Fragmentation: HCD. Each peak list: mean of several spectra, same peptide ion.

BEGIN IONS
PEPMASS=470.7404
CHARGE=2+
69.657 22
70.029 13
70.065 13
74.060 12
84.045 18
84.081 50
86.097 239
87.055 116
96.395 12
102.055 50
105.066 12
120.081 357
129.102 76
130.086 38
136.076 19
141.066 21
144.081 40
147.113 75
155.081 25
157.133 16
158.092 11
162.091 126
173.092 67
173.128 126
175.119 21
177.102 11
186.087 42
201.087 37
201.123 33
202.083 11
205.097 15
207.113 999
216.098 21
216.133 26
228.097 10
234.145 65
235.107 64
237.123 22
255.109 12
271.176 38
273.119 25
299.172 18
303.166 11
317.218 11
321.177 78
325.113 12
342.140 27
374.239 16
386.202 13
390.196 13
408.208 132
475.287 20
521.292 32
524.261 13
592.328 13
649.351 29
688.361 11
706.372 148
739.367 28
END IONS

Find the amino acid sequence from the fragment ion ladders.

Neutral precursor mass: 939.466 Da, from m/z 470.7404 at charge 2+.

Series: y; read from: C-terminus; start: water plus a proton (19.018):
y1 147.113: +128.095 = K
y2 234.145: +87.032 = S
y3 321.177: +87.032 = S
y4 408.208: +87.031 = S
y5 521.292: +113.084 = L/I
y6 592.328: +71.036 = A
y7 649.351: +57.023 = G
y8 706.372: +57.021 = G
From the end of the y ladder to the whole peptide (MH+): 234.10 = possibly A + Y, or F + S, or H + P (order not shown)

These steps get as far as {234.10}GGALSSSK, leaving the gaps open. L is written for L/I.

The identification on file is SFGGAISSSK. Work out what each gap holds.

SF weighs 234.100, for the gap of 234.10.
The whole peptide comes to 939.466 Da, against 939.466 measured.

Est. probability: 99%
Peak labels: 84.081 (K-NH3 immonium), 86.097 (L/I immonium), 120.081 (F immonium), 129.102 (y1-H2O), 130.086 (y1-NH3), 147.113 (y1), 173.128 (internal IS-CO), 177.102 (internal FG-CO), 186.087 (internal GGA), 201.123 (internal IS), 205.097 (internal FG), 207.113 (a2), 216.133 (y2-H2O), 234.145 (y2), 235.107 (b2), 299.172 (internal GGAI), 303.166 (y3-H2O), 321.177 (y3), 390.196 (y4-H2O), 408.208 (y4), 521.292 (y5), 592.328 (y6), 649.351 (y7), 688.361 (y8-H2O), 706.372 (y8)